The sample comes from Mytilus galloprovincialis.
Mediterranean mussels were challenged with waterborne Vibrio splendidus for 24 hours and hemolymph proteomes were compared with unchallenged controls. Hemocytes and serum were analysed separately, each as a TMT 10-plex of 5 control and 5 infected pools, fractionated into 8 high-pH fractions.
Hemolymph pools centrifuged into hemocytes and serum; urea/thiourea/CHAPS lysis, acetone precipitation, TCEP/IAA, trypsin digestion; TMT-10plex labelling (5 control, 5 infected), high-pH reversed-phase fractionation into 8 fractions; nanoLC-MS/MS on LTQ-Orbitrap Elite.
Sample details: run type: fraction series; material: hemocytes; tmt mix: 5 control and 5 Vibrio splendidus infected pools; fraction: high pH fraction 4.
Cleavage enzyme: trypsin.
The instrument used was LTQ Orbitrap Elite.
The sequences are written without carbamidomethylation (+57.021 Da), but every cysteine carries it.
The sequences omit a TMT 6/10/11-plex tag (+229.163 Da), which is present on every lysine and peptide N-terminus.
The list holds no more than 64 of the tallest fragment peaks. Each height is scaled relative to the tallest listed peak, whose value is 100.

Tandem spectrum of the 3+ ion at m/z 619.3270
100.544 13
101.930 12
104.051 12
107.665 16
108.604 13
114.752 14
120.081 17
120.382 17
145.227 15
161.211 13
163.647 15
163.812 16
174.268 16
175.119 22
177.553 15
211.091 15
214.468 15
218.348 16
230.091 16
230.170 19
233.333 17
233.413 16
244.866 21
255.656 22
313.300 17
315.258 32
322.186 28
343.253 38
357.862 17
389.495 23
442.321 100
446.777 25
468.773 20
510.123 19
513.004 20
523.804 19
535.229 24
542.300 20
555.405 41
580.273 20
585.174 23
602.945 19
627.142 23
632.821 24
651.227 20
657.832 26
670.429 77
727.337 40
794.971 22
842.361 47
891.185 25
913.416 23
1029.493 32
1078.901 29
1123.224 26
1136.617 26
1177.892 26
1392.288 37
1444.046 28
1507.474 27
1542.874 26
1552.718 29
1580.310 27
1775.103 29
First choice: IVLDSTGVDFEEFR
Posterior probability: 99%
Could also be: n/a
Elemental formula: C81[13C]4H131N18[15N]O27
Calculated monoisotopic mass: 1854.9566 Da
Intensity explained: 31%
Protein: ADF-H domain-containing protein (MGAL_10B009277, A0A8B6CEA7)
Residues: 36-49
Organism: Mytilus galloprovincialis
Fragment ions:
100.544 13 ?
101.930 12 ?
104.051 12 ?
107.665 16 ?
108.604 13 ?
114.752 14 ?
120.081 17 imm. F
120.382 17 ?
145.227 15 ?
161.211 13 ?
163.647 15 ?
163.812 16 ?
174.268 16 ?
175.119 22 y1
177.553 15 ?
211.091 15 ?
214.468 15 ?
218.348 16 ?
230.091 16 ?
230.170 19 intact tag
233.333 17 ?
233.413 16 ?
244.866 21 ?
255.656 22 ?
313.300 17 ?
315.258 32 a1
322.186 28 y2
343.253 38 b1
357.862 17 ?
389.495 23 ?
442.321 100 b2
446.777 25 ?
468.773 20 ?
510.123 19 ?
513.004 20 ?
523.804 19 ?
535.229 24 ?
542.300 20 ?
555.405 41 b3
580.273 20 y4
585.174 23 ?
602.945 19 ?
627.142 23 ?
632.821 24 ?
651.227 20 ?
657.832 26 ?
670.429 77 b4
727.337 40 y5
794.971 22 ?
842.361 47 y6
891.185 25 ?
913.416 23 ?
1029.493 32 ?
1078.901 29 ?
1123.224 26 ?
1136.617 26 ?
1177.892 26 ?
1392.288 37 ?
1444.046 28 ?
1507.474 27 ?
1542.874 26 ?
1552.718 29 ?
1580.310 27 ?
1775.103 29 ?